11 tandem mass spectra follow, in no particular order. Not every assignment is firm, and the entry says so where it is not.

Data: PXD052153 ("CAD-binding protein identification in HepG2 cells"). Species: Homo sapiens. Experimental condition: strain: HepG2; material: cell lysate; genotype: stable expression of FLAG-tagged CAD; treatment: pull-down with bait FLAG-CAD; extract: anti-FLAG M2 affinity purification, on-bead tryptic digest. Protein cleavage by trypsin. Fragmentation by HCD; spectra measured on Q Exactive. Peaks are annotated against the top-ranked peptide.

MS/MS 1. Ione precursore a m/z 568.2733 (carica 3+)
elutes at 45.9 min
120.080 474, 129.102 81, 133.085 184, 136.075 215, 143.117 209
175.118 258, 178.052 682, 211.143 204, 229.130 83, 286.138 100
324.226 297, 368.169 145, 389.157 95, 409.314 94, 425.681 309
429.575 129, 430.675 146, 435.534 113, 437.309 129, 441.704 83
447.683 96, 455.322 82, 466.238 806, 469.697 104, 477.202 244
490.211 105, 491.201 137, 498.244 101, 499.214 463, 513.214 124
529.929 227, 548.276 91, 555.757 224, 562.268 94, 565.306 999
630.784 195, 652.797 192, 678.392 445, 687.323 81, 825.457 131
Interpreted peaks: 175.118 (y1 +R); 466.238 (y4 +GYA); 565.306 (y5 +V); 678.392 (y6 +I); 825.457 (y7 +F); 652.797 (y11²⁺); 529.929 (y14³⁺ +GLL); 286.138 (b3 +DGL); 229.130 (y2-NH3); 548.276 (y5-NH3); 562.268 (prec-H2O³⁺); 211.143 (int(LP)); 324.226 (int(LLP)); 120.080 (Imm-F); 136.075 (Imm-Y)
Suggested sequence: DGLLPENTFIVGYAR with a calcium ion in place of two protons (+37.947 Da); the site is not settled
Estimated confidence: 0.90
Next best: -

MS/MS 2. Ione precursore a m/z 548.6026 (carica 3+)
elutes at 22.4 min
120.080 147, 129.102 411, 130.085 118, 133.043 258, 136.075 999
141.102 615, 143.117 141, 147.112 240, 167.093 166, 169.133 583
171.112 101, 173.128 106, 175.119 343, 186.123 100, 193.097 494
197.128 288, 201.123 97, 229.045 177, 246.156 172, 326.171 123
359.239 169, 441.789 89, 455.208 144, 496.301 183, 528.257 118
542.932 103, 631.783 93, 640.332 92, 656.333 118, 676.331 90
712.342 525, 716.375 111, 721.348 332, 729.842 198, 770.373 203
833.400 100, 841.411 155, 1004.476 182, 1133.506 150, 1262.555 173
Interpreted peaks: no ion series assigned
Suggested sequence: unassigned

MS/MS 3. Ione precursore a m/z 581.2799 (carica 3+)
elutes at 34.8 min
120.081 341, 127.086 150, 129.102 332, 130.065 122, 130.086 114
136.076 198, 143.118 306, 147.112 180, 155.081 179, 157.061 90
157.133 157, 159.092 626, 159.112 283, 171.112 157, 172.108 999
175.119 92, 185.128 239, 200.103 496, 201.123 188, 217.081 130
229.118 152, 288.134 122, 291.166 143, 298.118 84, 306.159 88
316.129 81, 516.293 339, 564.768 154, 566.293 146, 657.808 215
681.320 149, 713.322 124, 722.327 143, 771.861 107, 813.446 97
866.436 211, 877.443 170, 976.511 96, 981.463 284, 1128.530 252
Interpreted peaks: 147.112 (y1 +K); 291.166 (y3 +GS); 566.293 (y5 +FQ); 681.320 (y6 +D); 866.436 (y8 +GK); 981.463 (y9 +D); 1128.530 (y10 +F); 564.768 (y10²⁺); 657.808 (y11²⁺ +W); 722.327 (y12²⁺ +E); 771.861 (y13²⁺ +V); 200.103 (b2 +(+57.02)-AA); 129.102 (y1-H2O); 130.086 (y1-NH3); 713.322 (y12-H2O²⁺); 172.108 (a2); 143.118 (int(AV-CO)); 171.112 (int(AV)); 201.123 (int(VE-CO)); 229.118 (int(VE)); 288.134 (int(EW-CO)); 298.118 (int(EW-H2O)); 316.129 (int(EW)); 120.081 (Imm-F); 159.092 (Imm-W)
Suggested sequence: (+57.02)-AAVEWFDGKDFQGSK
Estimated confidence: 0.70
Next best: -

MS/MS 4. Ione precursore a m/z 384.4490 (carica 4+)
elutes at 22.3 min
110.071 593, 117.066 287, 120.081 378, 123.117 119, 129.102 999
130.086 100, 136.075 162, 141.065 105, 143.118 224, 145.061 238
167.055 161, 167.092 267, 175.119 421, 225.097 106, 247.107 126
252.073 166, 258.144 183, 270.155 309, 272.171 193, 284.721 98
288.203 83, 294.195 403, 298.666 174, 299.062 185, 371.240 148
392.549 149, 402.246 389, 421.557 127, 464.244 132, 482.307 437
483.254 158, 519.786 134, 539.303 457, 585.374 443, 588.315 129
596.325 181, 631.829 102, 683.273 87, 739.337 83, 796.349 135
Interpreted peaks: 175.119 (y1 +R); 288.203 (y2 +L); 402.246 (y3 +N); 596.325 (y4 +H(+57.02)); 298.666 (y4²⁺); 519.786 (y8²⁺); 588.315 (y9²⁺ +H); 392.549 (y9³⁺); 631.829 (y10²⁺ +S); 421.557 (y10³⁺); 464.244 (y12³⁺ +GA); 483.254 (y13³⁺ +G); 145.061 (b2 +SG); 117.066 (a2); 110.071 (Imm-H)
Suggested sequence: SGGASHSELIH(+57.02)NLR
Estimated confidence: 0.30
Next best: SGGASHSE(+57.02)LIHNLR (prob. 0.30); SGGASH(+57.02)SELIHNLR (prob. 0.05)
Positional isomers that this scan does not fully resolve.

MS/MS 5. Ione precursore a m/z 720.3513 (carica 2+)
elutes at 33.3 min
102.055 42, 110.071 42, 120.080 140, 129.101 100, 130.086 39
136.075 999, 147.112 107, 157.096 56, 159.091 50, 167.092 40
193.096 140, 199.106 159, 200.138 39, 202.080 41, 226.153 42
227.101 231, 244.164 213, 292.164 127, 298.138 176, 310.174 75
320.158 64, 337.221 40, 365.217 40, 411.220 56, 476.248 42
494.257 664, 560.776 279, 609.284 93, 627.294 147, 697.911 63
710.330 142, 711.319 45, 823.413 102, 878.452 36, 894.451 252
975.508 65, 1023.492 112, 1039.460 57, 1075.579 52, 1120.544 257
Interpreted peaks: 147.112 (y1 +K); 310.174 (y2 +Y); 494.257 (y4 +PS); 609.284 (y5 +D); 710.330 (y6 +T); 823.413 (y7 +L); 894.451 (y8 +A); 1023.492 (y9 +E); 1120.544 (y10 +P); 560.776 (y10²⁺); 157.096 (b2 +VG); 320.158 (b3 +Y); 130.086 (y1-NH3); 476.248 (y4-H2O); 129.101 (a2); 292.164 (a3); 199.106 (int(PE-CO)); 227.101 (int(PE)); 298.138 (int(PEA)); 411.220 (int(PEAL)); 627.294 (int(PEALTD)); 102.055 (Imm-E); 136.075 (Imm-Y)
Suggested sequence: VGYPEALTDPSYK
Estimated confidence: 0.99
Next best: -

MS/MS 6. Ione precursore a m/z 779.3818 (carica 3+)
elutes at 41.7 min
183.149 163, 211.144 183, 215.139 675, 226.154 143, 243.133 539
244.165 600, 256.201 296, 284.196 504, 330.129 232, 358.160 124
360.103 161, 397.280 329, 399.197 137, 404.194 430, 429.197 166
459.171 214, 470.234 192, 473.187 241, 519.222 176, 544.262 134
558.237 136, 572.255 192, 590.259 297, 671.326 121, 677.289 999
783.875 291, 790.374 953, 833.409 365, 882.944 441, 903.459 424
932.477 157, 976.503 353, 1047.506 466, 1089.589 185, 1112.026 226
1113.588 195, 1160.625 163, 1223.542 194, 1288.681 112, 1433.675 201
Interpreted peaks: 244.165 (y2 +PK); 404.194 (y3 +C(+57.02)); 519.222 (y4 +D); 590.259 (y5 +A); 677.289 (y6 +S); 790.374 (y7 +L); 903.459 (y8 +I); 1113.588 (y10 +PL); 783.875 (y14²⁺); 833.409 (y15²⁺ +V); 882.944 (y16²⁺ +V); 932.477 (y17²⁺ +V); 1047.506 (y19²⁺ +DD); 1112.026 (y20²⁺ +E); 243.133 (b2 +IE); 358.160 (b3 +D); 473.187 (b4 +D); 572.255 (b5 +V); 671.326 (b6 +V); 1223.542 (b11); 1433.675 (b13 +PL); 226.154 (y2-H2O); 215.139 (a2); 544.262 (a5); 183.149 (int(PL-CO)); 211.144 (int(PL)); 330.129 (int(DDV)); 360.103 (int(EDD)); 429.197 (int(DDVV)); 459.171 (int(EDDV))
Suggested sequence: IEDDVVVTQDSPLILSADC(+57.02)PK and a sodium ion in place of a proton (+21.982 Da), position not fixed by the fragments
Estimated confidence: 0.90
Next best: -

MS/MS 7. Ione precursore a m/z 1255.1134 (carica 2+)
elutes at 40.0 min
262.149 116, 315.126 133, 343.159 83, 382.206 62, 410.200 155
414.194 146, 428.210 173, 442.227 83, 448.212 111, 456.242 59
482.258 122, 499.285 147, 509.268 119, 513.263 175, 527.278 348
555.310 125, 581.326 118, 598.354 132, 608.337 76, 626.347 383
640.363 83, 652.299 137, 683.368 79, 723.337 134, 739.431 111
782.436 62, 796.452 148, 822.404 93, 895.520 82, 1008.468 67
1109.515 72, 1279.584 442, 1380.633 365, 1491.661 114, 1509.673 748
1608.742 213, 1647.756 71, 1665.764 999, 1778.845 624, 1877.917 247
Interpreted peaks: no ion series assigned
Suggested sequence: not identified

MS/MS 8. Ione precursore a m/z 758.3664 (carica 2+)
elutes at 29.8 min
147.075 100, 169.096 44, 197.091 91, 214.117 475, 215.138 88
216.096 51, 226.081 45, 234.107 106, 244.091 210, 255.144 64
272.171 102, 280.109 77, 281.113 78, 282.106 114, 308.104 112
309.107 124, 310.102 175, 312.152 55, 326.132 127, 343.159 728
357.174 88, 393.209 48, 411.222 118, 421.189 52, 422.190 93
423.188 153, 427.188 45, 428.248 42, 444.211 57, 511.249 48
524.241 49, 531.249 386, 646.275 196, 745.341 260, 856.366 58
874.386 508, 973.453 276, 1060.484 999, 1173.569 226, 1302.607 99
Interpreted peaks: 272.171 (y2 +PR); 531.249 (y4 +SD(+57.02)); 646.275 (y5 +D); 745.341 (y6 +V); 874.386 (y7 +E); 973.453 (y8 +V); 1060.484 (y9 +S); 1173.569 (y10 +I); 1302.607 (y11 +E); 214.117 (b2 +VN); 343.159 (b3 +E); 255.144 (y2-NH3); 427.188 (y3-NH3); 856.366 (y7-H2O); 197.091 (b2-NH3); 326.132 (b3-NH3); 216.096 (int(NE-CO)); 226.081 (int(NE-H2O)); 244.091 (int(NE)); 357.174 (int(NEI))
Suggested sequence: VNEISVEVDSD(+57.02)PR
Estimated confidence: 0.75
Next best: -

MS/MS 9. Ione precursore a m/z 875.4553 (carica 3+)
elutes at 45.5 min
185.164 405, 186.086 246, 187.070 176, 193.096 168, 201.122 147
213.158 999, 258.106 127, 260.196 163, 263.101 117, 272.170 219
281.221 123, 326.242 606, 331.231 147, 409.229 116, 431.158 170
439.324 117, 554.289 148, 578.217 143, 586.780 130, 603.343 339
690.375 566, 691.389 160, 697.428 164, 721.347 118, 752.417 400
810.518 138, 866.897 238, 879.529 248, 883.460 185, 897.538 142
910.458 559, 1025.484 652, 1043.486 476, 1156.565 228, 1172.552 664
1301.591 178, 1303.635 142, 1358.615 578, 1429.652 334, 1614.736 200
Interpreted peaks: no ion series assigned
Suggested sequence: no confident match

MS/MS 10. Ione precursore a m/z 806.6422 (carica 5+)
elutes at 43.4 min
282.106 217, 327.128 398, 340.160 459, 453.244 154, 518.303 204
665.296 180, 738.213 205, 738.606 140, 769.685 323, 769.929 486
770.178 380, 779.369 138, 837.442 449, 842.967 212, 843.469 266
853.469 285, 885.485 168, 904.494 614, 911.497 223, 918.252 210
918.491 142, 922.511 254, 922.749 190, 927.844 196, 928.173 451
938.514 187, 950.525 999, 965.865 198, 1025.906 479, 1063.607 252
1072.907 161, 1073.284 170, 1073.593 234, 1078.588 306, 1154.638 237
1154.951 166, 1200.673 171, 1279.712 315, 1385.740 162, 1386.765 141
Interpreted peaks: 837.442 (y7); 950.525 (y8 +L); 1063.607 (y9 +I); 1200.673 (y10 +H); 1385.740 (y12 +GQ); 842.967 (y15²⁺ +SLV); 911.497 (y16²⁺ +H); 1279.712 (y23²⁺); 853.469 (y23³⁺); 1025.906 (y28³⁺); 1078.588 (y30³⁺ +GT); 327.128 (b3-NH3); 665.296 (b6-H2O); 779.369 (b7-NH3); 340.160 (int(PQN)); 453.244 (int(PQNL)); 518.303 (int(PGLLH)); 843.469 (y15²⁺+i)
Suggested sequence: (+57.02)-QASPQNLGTPGLLHPQTSPLLHSLVGQHILSVQQFTK
Estimated confidence: 0.25
Next best: -

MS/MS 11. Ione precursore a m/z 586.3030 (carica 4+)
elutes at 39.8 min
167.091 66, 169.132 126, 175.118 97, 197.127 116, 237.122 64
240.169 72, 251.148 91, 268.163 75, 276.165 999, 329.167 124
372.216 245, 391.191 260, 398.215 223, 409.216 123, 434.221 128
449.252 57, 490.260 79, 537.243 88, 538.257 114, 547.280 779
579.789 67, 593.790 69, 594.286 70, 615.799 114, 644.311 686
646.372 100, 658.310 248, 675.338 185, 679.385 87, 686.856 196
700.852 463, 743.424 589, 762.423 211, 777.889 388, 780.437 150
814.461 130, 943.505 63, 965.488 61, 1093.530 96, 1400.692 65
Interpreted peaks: 175.118 (y1 +R); 276.165 (y2 +T); 391.191 (y3 +D); 490.260 (y4 +V); 547.280 (y5 +G); 675.338 (y6 +Q); 409.216 (b3 +TLH(+57.02)); 538.257 (b4 +E); 1093.530 (b8); 615.799 (b9²⁺ +H); 644.311 (b10²⁺ +G); 1400.692 (b11 +I); 700.852 (b11²⁺); 777.889 (b13²⁺ +PG); 237.122 (y4-NH3²⁺); 658.310 (y6-NH3); 329.167 (y6-H2O²⁺); 197.127 (b2-H2O); 268.163 (int(GIP))
Suggested sequence: TLH(+57.02)EWLQQHGIPGLQGVDTR
Estimated confidence: 0.40
Next best: (+57.02)-TLHEWLQQHGIPGLQGVDTR (prob. 0.35)
Positional isomers that this scan does not fully resolve.